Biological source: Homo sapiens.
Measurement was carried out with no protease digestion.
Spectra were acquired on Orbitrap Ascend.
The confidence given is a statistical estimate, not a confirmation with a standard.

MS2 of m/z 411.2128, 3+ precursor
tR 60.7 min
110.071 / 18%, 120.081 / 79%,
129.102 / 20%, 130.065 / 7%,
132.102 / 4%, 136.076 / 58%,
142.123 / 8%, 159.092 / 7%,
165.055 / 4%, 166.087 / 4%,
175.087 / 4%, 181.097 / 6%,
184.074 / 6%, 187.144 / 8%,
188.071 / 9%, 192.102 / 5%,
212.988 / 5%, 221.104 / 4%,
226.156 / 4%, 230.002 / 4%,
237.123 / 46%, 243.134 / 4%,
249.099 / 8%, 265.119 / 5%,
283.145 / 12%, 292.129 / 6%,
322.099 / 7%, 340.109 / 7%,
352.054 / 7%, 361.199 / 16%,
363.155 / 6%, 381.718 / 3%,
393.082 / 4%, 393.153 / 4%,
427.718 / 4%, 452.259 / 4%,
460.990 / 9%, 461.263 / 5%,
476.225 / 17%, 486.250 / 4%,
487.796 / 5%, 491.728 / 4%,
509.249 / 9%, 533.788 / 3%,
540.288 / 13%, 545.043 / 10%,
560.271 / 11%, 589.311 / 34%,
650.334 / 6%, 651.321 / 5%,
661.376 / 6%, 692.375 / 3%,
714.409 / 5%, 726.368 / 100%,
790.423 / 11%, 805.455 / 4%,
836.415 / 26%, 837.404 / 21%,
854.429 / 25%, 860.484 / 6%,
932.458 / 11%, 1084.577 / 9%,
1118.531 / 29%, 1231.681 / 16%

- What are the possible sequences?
  ITYQHIDRW (near certain, 99%)

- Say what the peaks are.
  361.199 [y2] | 476.225 [y3] | 589.311 [y4] | 726.368 [y5] | 854.429 [y6] | 427.718 [y6(2+)] | 509.249 [y7(2+)] | 1118.531 [y8] | 836.415 [y6-H2O] | 837.404 [y6-NH3] | 187.144 [a2] | 237.123 [internal TY-CO] | 265.119 [internal TY] | 292.129 [internal YQ] | 110.071 [imm H] | 136.076 [imm Y] | 159.092 [imm W]

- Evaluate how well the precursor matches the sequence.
  Expected m/z 411.2121; deviation +1.6 ppm.

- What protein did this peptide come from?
  Eukaryotic translation initiation factor 3 subunit K (EIF3K, Q9UBQ5), residues 148 to 156.

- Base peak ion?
  The identity of the m/z 726.368 peak is y5: the last 5 residues (HIDRW), charge 1+.